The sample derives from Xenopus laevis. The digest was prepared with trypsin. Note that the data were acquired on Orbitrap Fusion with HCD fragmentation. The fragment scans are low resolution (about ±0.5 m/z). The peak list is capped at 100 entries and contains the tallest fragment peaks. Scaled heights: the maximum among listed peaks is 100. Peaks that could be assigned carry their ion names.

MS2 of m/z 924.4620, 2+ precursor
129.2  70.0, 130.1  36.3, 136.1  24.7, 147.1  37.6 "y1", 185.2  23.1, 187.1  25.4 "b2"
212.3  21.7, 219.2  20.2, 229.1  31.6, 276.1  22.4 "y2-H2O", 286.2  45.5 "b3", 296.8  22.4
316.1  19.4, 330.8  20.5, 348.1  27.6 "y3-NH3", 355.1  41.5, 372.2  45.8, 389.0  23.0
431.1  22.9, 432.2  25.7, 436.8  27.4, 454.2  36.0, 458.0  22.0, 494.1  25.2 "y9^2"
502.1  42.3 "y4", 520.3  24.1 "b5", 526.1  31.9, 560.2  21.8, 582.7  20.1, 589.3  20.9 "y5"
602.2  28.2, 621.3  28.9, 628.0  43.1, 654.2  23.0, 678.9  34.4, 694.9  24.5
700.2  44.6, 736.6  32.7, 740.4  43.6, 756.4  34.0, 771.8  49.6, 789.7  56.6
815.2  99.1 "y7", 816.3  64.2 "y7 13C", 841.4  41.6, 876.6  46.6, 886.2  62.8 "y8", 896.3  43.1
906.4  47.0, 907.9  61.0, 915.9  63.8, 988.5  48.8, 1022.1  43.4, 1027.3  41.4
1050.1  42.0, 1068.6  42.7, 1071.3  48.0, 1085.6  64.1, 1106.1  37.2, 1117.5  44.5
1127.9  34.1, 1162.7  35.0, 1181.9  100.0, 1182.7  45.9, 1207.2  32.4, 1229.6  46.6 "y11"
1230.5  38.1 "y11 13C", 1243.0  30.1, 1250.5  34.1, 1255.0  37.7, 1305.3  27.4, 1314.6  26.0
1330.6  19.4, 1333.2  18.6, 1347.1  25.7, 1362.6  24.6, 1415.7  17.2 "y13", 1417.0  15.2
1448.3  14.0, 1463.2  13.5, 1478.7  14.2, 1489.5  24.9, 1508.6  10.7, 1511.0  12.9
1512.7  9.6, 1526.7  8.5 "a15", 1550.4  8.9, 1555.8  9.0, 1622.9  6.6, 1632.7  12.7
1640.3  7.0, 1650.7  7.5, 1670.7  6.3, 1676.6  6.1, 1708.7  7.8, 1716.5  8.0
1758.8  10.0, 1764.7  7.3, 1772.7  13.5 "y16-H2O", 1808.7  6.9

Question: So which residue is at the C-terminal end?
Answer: Lysine (K)

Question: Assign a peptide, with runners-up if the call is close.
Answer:
  GEVFSVLETAPESHAFK 99%

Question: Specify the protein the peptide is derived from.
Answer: (E3-independent) E2 ubiquitin-conjugating enzyme (XELAEV_18044094mg, A0A974BYU7), residues 1040 to 1056; number of other genes with the same peptide: 1.

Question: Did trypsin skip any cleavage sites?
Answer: Zero.